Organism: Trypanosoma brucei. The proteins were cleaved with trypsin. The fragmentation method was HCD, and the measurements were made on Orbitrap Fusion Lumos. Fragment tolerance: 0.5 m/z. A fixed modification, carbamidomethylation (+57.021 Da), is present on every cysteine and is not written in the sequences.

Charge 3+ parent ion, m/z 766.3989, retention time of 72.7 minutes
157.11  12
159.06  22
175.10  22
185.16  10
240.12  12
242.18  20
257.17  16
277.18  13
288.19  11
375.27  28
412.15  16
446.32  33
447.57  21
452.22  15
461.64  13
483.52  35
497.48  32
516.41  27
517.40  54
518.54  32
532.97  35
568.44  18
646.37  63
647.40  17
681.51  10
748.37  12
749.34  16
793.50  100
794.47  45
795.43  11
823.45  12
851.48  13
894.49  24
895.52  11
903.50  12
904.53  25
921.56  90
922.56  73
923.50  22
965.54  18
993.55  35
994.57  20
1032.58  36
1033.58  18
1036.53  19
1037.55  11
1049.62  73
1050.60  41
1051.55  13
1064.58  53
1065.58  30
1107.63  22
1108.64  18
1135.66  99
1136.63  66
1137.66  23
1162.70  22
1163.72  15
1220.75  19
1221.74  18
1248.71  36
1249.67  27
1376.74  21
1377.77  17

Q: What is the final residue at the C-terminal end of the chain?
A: Arginine, symbol R.

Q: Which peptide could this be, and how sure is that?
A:
1. VDADRFFAAAALQQFEAASIR, probability 99%

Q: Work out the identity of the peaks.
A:
mz,ion
157.11,y1-H2O
175.10,y1
288.19,y2
375.27,y3
446.32,y4
497.48,b9 2+
517.40,y5
532.97,b10 2+
568.44,b11 2+
646.37,y6
647.40,y6 M+1
793.50,y7
794.47,y7 M+1
823.45,a7
851.48,b7
894.49,a8
903.50,y8-H2O
904.53,b8-H2O or y8-NH3
921.56,y8
965.54,a9
993.55,b9
994.57,b9 M+1
1032.58,y9-NH3
1033.58,y9-NH3 M+1
1049.62,y9
1050.60,y9 M+1
1064.58,b10
1065.58,b10 M+1
1135.66,b11
1136.63,b11 M+1
1162.70,y10
1163.72,y10 M+1
1248.71,b12
1249.67,b12 M+1
1376.74,b13
1377.77,b13 M+1

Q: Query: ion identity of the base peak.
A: m/z 793.50 is due to y7, that is, the last 7 residues (FEAASIR), charge 1+.

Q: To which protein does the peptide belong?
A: Uncharacterized protein (Tb10.70.1620, Q38B62), residues 587 to 607.

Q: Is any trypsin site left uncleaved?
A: n = 1; after R5.

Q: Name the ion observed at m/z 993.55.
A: The ion at m/z 993.55 is b9, corresponding to the first 9 residues (VDADRFFAA), charge 1+.